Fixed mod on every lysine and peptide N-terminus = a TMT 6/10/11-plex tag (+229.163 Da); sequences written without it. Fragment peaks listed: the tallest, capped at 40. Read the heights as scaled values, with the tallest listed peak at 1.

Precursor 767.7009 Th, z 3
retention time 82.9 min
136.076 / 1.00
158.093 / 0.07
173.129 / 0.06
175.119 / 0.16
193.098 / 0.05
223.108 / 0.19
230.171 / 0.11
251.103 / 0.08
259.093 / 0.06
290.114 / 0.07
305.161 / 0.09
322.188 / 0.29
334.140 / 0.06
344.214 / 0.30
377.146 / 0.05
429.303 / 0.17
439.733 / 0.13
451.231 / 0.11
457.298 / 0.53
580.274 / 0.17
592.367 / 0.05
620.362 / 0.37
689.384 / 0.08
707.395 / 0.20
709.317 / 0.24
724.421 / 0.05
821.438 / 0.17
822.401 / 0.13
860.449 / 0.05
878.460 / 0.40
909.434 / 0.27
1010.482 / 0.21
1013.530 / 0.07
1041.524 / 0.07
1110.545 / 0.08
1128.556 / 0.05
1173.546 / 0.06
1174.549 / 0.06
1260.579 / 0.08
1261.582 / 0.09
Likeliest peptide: NIYSNGYSYTSIEEEFR (confident)
PTMs: only the fixed ones; Theoretical neutral mass: 2300.0800 Da; Precursor mass error: +0.4 ppm; Explained intensity: 93%; Cleavages seen: 16 of 16; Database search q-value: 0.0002; Precursor neutral mass: 2300.081 Da; Residues the ladder does not order: none
Peak assignments: [(136.076, "imm Y"), (158.093, "y1-NH3"), (175.119, "y1"), (223.108, "internal YS-CO"), (230.171, "intact tag"), (251.103, "internal YS"), (259.093, "internal EE"), (305.161, "y2-NH3"), (322.188, "y2"), (344.214, "b1"), (429.303, "a2"), (451.231, "y3"), (457.298, "b2"), (580.274, "y4"), (592.367, "a3"), (620.362, "b3"), (689.384, "b4-H2O"), (707.395, "b4"), (709.317, "y5"), (821.438, "b5"), (822.401, "y6"), (860.449, "b6-H2O"), (878.460, "b6"), (909.434, "y7"), (1010.482, "y8"), (1013.530, "a7"), (1041.524, "b7"), (1110.545, "b8-H2O"), (1128.556, "b8"), (1173.546, "y9"), (1174.549, "y9 13C"), (1260.579, "y10"), (1261.582, "y10 13C")]

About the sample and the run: Species: Drosophila melanogaster. Proteolytic enzyme: trypsin. Acquisition details: instrument Orbitrap Fusion, fragmentation HCD.